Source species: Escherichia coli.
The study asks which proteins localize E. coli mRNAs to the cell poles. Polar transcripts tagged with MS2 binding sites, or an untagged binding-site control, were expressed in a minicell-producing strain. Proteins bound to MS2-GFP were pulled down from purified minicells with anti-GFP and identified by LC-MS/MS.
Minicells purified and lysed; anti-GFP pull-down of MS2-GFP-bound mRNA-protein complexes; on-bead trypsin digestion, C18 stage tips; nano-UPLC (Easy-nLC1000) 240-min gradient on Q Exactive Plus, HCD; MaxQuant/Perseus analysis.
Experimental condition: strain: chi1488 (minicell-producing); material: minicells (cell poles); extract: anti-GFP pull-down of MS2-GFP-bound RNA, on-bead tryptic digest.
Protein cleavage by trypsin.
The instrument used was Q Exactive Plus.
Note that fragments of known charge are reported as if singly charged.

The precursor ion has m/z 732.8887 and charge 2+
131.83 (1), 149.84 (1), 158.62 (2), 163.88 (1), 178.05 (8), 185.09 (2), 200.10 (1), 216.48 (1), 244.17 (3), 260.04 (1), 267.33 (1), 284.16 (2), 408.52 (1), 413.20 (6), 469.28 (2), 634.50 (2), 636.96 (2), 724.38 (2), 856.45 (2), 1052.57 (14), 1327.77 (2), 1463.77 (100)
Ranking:
- SPVEPVQSTAPQPK: high, 90%
Backbone bonds with an ion: 6 of 13 | Protein's organism: Escherichia coli | Neutral mass: 1463.763 Da
Fragment ions:
* 185.09 = b2+
* 244.17 = y2+
* 284.16 = b3+
* 413.20 = b4+
* 469.28 = y4+
* 724.38 = parent-NH3++
* 856.45 = y8+
* 1052.57 = y10+